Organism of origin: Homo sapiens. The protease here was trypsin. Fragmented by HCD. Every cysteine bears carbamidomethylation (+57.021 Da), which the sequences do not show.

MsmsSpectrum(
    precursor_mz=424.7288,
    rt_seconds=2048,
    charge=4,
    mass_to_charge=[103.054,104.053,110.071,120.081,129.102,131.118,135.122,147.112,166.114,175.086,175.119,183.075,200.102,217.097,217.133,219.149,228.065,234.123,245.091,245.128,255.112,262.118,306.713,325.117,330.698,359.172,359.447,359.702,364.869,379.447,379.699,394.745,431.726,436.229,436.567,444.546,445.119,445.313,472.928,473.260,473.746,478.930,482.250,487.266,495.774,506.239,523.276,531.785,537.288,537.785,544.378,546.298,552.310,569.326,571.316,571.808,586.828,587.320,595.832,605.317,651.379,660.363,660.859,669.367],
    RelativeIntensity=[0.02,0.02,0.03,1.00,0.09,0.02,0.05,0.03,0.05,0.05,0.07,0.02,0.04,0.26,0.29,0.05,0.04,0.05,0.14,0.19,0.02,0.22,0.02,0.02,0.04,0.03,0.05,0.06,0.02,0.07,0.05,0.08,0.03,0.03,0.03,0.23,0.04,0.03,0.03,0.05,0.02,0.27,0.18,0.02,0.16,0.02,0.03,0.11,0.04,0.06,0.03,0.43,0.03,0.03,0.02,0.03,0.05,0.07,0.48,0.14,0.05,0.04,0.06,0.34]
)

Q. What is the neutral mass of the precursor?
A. 1694.886 Da, calculated as (m/z − 1.00728) × 4.

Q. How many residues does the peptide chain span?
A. 14 residues.

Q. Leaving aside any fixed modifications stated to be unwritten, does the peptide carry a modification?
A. The answer is no.

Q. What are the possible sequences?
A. FNPFVTSDRSKNRK
How sure: very strong, 99%

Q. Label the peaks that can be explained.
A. imm(F) at 120.08 | y1-H2O at 129.10 | y1 at 147.11 | int. PF-CO at 217.13 | a2 at 234.12 | b2-NH3 at 245.09 | int. PF at 245.13 | b2 at 262.12 | b3 at 359.17 | y12++++ at 359.45 | y12++++ 13C at 359.70 | y6++ at 394.75 | y12+++ at 478.93 | y8-NH3++ at 487.27 | y8++ at 495.77 | b4 at 506.24 | y9-H2O++ at 537.29 | y9-NH3++ at 537.79 | y9++ at 546.30 | y10-H2O++ at 586.83 | y10-NH3++ at 587.32 | y10++ at 595.83 | y11-H2O++ at 660.36 | y11-NH3++ at 660.86 | y11++ at 669.37